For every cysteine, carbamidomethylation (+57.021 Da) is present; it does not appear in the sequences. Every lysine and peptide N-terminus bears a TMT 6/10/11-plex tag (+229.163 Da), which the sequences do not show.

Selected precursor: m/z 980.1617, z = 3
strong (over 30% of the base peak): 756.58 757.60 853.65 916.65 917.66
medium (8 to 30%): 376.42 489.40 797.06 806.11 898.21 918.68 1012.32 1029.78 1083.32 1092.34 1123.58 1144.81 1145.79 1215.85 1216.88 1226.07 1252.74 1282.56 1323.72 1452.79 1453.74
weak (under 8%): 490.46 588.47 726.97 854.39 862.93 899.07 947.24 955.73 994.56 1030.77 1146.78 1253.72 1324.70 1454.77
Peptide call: TSTEMSQEEAEGTLADLCPAVLK, very strong, 99%
PTMs: only the fixed ones
Source protein: Titin (Ttn, A2ASS6)
Protein's organism: Mus musculus
Fragment assignments: 756.58 [y5] | 916.65 [y6] | 917.66 [y6 isotope] | 757.60 [y5 isotope] | 853.65 [b14-H2O++] | 489.40 [y2] | 1144.81 [y8] | 1215.85 [y9] | 1216.88 [y9 isotope] | 1012.32 [b17++] | 1452.79 [b11] | 1092.34 [b18++] | 898.21 [b15++] | 1145.79 [y8 isotope] | 376.42 [y1] | 1029.78 [y7] | 1453.74 [b11 isotope] | 806.11 [b13++] | 1282.56 [b22++] | 797.06 [b13-H2O++] | 1252.74 [b9] | 1323.72 [b10] | 1083.32 [b18-H2O++] | 1123.58 [b8] | 1030.77 [y7 isotope] | 994.56 [b7] | 490.46 [y2 isotope] | 955.73 [b16++] | 1324.70 [b10 isotope] | 588.47 [y3] | 726.97 [b11++] | 1253.72 [b9 isotope]

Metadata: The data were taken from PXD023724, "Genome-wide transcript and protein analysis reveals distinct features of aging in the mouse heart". Sample source (organism): Mus musculus. Cross-sectional aging study of hearts from genetically diverse Diversity Outbred mice at 6, 12 and 18 months of age, combining transcriptome and TMT proteome data to find age-related changes and genetic loci modulating them. Ten mice of mixed age and sex were labelled per TMT 10-plex batch, and each batch was fractionated. Experimental condition: strain: Diversity Outbred; material: heart; mixed in run: 10 mice of ages 6, 12 and 18 months, both sexes. Digestion: trypsin. Spectra were acquired by CID fragmentation; the instrument was Orbitrap Fusion. Fragment masses are of low resolution, good to about 0.5 m/z.